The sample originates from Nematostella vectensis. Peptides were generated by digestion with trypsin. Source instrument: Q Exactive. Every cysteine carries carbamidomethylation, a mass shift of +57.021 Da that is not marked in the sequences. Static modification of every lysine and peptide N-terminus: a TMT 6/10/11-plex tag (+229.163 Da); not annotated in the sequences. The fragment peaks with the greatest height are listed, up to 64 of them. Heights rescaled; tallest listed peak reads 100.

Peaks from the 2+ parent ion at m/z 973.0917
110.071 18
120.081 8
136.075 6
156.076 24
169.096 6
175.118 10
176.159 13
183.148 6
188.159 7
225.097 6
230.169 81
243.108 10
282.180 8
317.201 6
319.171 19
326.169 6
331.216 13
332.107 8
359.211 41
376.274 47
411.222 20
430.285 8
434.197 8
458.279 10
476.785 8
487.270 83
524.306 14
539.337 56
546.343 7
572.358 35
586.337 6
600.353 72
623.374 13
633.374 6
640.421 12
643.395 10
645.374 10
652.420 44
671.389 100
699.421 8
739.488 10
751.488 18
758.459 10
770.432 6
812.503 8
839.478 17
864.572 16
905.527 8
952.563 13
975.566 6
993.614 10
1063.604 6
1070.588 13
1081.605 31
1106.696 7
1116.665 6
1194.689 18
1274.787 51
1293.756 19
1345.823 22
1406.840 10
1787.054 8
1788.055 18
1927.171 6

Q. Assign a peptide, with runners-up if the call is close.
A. EQIAPALELVIYK
ID confidence: 0.99

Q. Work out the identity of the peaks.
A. 671.389 b(4)+; 487.270 b(2)+; 230.169 intact tag; 600.353 b(3)+; 539.337 y(2)+; 1274.787 y(9)+; 376.274 y(1)+; 652.420 y(3)+; 359.211 b(1)+; 572.358 a(3)+; 1081.605 b(8)+; 1345.823 y(10)+; 411.222 int PALE; 1293.756 b(10)+; 751.488 y(4)+; 1194.689 b(9)+; 839.478 b(6)+; 864.572 y(5)+; 524.306 int PALEL; 623.374 int PALELV; 331.216 a(1)+; 952.563 b(7)+; 1406.840 b(11)+; 993.614 y(6)+; 643.395 a(4)+; 282.180 int IAP; 1106.696 y(7)+; 136.075 imm. Y; 1063.604 b(8)-H2O+; 169.096 int AP

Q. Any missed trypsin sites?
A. No.

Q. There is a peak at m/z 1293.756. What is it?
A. m/z: 1293.756 | Ion: b(10)+ | Description: the first 10 residues (EQIAPALELV), charge 1+

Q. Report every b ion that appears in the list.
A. b1, b2, b3, b4, b6, b7, b8, b9, b10 and b11.

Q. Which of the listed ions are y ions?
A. y1, y2, y3, y4, y5, y6, y7, y9 and y10.